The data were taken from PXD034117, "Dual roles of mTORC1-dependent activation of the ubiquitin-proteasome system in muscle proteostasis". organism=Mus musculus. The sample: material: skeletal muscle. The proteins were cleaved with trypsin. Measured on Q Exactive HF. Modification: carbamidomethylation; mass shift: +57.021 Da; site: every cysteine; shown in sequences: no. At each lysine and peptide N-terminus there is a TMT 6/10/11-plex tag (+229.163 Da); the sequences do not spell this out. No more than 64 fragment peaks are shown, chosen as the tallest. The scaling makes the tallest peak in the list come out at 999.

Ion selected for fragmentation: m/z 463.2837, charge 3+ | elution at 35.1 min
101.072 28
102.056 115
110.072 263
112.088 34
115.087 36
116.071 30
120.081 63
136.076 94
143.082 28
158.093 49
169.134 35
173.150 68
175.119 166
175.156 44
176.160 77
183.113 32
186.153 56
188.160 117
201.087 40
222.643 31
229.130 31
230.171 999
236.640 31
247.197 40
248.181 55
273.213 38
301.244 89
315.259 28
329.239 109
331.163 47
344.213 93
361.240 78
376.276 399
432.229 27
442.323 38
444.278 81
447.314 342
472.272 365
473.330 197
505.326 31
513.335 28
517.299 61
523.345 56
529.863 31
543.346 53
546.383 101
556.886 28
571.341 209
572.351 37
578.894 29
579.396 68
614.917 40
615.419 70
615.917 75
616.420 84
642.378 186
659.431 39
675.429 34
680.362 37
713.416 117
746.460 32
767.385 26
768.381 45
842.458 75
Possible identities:
  NQVAAEVAK | confident
Mods: only the fixed ones
Molecular formula: C55[13C]8H108N14[15N]2O18
Theoretical neutral mass: 1386.8237 Da
Mass error: +4.0 ppm
Share of listed intensity explained: 53%
Bonds covered: 8 of 8
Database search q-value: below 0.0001
Protein match: Methionine--tRNA ligase, cytoplasmic (Mars1, Q68FL6)
Protein positions: 869-877
Protein's organism: Mus musculus
Neutral mass: 1386.829 Da
Interpreted peaks: imm Q 101.072 | imm E 102.056 | tag ion 230.171 | b1 344.213 | y1 376.276 | a2 444.278 | y2 447.314 | b2 472.272 | a3 543.346 | y3 546.383 | b3 571.341 | b4 642.378 | y4 675.429 | b5 713.416 | y5 746.460 | b6 842.458